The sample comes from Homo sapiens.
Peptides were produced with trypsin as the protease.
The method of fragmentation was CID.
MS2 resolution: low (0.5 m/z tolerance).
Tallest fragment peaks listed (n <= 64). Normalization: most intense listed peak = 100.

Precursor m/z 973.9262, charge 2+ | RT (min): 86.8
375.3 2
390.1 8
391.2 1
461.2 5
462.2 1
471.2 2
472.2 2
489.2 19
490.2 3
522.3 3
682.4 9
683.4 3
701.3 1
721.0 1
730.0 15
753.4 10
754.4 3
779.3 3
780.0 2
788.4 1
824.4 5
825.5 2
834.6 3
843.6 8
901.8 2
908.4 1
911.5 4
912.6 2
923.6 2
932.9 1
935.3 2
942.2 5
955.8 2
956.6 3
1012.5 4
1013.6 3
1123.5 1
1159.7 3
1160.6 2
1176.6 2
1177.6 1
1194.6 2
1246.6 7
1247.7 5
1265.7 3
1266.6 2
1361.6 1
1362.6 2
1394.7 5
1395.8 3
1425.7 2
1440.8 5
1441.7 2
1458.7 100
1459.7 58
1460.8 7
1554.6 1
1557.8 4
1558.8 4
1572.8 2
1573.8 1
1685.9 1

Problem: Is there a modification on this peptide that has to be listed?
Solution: Yes. Mods: carbamidomethylation on C2, oxidation on M8 and carbamidomethylation on C13.

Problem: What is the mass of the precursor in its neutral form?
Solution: 1945.838 Da, found by subtracting 1.00728 from the m/z and multiplying the difference by 2.

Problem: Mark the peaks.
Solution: 375.3 = y3 | 390.1 = b3 | 391.2 = b3 iso1 | 461.2 = a4 | 471.2 = b4-H2O | 489.2 = b4 | 490.2 = b4 iso1 | 522.3 = y4 | 682.4 = y5 | 701.3 = b6 | 730.0 = y13 2+ | 753.4 = y6 | 754.4 = y6 iso1 | 779.3 = y14 2+ | 788.4 = b7 | 824.4 = y7 | 825.5 = y7 iso1 | 834.6 = y15-H2O 2+ | 843.6 = y15 2+ | 911.5 = y8 | 912.6 = y8 iso1 | 1012.5 = y9 | 1013.6 = y9 iso1 | 1159.7 = y10 | 1160.6 = y10 iso1 | 1194.6 = b11 | 1246.6 = y11 | 1265.7 = b12 | 1266.6 = b12 iso1 | 1458.7 = y13 | 1459.7 = y13 iso1 | 1554.6 = b14-H2O | 1557.8 = y14 | 1558.8 = y14 iso1 | 1572.8 = b14 | 1573.8 = b14 iso1

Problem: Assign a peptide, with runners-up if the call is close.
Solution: TC[Carbamidomethyl]QVPDSM[Oxidation]TSAAC[Carbamidomethyl]FSLR
P(correct): 0.99
Other contenders: none found

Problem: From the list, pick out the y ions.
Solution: y3, y4, y5, y6, y7, y8, y9, y10, y11, y13, y14 and y15.

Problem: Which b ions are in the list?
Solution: b3, b4, b6, b7, b11, b12 and b14.